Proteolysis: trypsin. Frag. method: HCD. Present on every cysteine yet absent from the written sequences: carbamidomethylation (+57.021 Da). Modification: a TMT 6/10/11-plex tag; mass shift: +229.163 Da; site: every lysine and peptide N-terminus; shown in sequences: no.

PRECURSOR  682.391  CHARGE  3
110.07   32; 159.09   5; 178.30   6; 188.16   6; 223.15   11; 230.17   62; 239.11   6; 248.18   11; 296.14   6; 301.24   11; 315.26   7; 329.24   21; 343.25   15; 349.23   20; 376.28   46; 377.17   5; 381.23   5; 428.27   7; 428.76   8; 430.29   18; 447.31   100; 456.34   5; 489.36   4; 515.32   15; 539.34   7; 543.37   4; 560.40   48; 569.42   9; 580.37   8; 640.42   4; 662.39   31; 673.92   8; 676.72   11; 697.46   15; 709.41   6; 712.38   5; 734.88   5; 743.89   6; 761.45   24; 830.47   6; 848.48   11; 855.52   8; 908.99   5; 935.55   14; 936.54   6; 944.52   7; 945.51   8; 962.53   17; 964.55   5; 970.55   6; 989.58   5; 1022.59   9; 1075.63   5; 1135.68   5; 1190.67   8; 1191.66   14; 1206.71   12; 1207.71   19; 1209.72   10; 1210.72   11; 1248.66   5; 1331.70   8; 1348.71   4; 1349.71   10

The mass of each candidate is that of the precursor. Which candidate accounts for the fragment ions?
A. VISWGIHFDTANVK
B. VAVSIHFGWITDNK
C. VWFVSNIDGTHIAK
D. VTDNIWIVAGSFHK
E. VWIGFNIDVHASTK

Select C (VWFVSNIDGTHIAK). Matches (b and y ions) = 3 for A, 2 for B, 15 for C, 3 for D and 3 for E.

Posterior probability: 99%
What each peak is:
* 447.31 = y2
* 230.17 = intact tag
* 560.40 = y3
* 376.28 = y1
* 110.07 = immonium H
* 662.39 = b3
* 761.45 = b4
* 329.24 = b1
* 349.23 = y4^2
* 430.29 = y2-17
* 962.53 = b6
* 515.32 = b2
* 697.46 = y4
* 301.24 = a1
* 848.48 = b5
* 676.72 = precursor-17^3
* 855.52 = y6
* 945.51 = b6-18 iso1
* 428.27 = y6^2
* 944.52 = b6-18
* 830.47 = b5-18
* 296.14 = int. GTH
* 970.55 = y7
* 239.11 = int. TH
* 159.09 = immonium W
* 1348.71 = b10
* 543.37 = y3-17